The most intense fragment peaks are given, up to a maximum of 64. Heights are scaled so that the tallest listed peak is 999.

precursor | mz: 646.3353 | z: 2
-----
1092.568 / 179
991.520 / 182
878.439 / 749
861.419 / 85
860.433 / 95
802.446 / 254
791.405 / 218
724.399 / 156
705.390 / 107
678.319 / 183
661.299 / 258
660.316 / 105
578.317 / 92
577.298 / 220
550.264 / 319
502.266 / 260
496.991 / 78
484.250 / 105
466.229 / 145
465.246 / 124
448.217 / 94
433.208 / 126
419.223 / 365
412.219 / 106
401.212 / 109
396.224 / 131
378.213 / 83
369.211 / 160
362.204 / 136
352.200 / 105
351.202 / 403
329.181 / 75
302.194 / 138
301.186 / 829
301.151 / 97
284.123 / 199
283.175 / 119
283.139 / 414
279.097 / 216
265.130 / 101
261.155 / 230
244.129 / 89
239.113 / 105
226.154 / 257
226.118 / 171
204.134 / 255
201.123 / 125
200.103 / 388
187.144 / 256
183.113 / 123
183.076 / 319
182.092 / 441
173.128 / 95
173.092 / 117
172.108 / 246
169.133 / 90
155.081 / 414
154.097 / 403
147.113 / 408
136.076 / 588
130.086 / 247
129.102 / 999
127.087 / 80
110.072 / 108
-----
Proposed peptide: QATISLQMGTNK - 0.99
Chemical formula: C53H94N16O19S
Calculated monoisotopic mass: 1290.6602 Da
Precursor neutral mass: 1290.656 Da
Stretches of unproven order: Q1-A2
Assignments: 129.102 (y1-H2O); 130.086 (y1-NH3); 147.113 (y1); 155.081 (int AT-H2O); 172.108 (a2); 173.092 (int AT); 173.128 (int IS-CO); 182.092 (b2-H2O); 183.076 (b2-NH3); 183.113 (int IS-H2O); 200.103 (b2); 201.123 (int IS); 244.129 (y2-NH3); 261.155 (y2); 283.139 (b3-H2O); 284.123 (b3-NH3); 301.151 (b3); 329.181 (int SLQ); 362.204 (y3); 396.224 (b4-H2O); 401.212 (y4-H2O); 419.223 (y4); 550.264 (y5); 660.316 (y6-H2O); 661.299 (y6-NH3); 678.319 (y6); 724.399 (b7-H2O); 791.405 (y7); 860.433 (y8-H2O); 861.419 (y8-NH3); 878.439 (y8); 991.520 (y9); 1092.568 (y10)

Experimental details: Organism: Homo sapiens. Fragmentation method: HCD.